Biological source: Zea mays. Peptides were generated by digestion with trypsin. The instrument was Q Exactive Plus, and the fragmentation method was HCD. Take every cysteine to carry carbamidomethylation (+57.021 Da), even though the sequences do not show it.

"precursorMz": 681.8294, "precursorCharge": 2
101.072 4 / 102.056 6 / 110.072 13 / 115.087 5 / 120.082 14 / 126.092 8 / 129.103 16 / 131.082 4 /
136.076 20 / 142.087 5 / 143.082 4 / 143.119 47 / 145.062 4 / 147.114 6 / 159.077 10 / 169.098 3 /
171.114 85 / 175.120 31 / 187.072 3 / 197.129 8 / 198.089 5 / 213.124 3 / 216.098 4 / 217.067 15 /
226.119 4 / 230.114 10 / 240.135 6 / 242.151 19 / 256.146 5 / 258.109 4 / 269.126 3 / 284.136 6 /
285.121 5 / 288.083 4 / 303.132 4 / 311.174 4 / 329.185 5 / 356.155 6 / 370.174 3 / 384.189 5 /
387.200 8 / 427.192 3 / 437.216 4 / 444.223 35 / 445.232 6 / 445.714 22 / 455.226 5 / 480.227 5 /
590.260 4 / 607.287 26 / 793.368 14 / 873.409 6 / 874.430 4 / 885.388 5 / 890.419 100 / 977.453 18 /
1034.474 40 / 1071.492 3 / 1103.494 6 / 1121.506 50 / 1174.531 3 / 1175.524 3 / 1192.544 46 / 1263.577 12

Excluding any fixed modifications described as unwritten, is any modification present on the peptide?
No.

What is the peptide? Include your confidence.
VAASGSPWYGPDR - 99%

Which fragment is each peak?
- 175.120: y1
- 387.200: y3
- 444.223: y4
- 607.287: y5
- 793.368: y6
- 890.419: y7
- 445.714: y7++
- 977.453: y8
- 1034.474: y9
- 1121.506: y10
- 1192.544: y11
- 1263.577: y12
- 171.114: b2
- 242.151: b3
- 329.185: b4
- 370.174: y3-NH3
- 427.192: y4-NH3
- 590.260: y5-NH3
- 480.227: y8-H2O++
- 1103.494: y10-H2O
- 1174.531: y11-H2O
- 1175.524: y11-NH3
- 311.174: b4-H2O
- 455.226: b6-H2O
- 143.119: a2
- 115.087: int. AA-CO
- 131.082: int. AS-CO
- 143.082: int. AA
- 145.062: int. SG
- 159.077: int. AS
- 198.089: int. ASG-H2O
- 216.098: int. ASG
- 230.114: int. AAS
- 256.146: int. PW-CO
- 284.136: int. PW
- 303.132: int. ASGS
- 136.076: imm. Y
- 445.232: y4 iso1

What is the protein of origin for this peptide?
Chlorophyll a-b binding protein 1, chloroplastic (CAB1, P12329), residues 39 to 51; the same sequence is also encoded elsewhere (other genes: 4).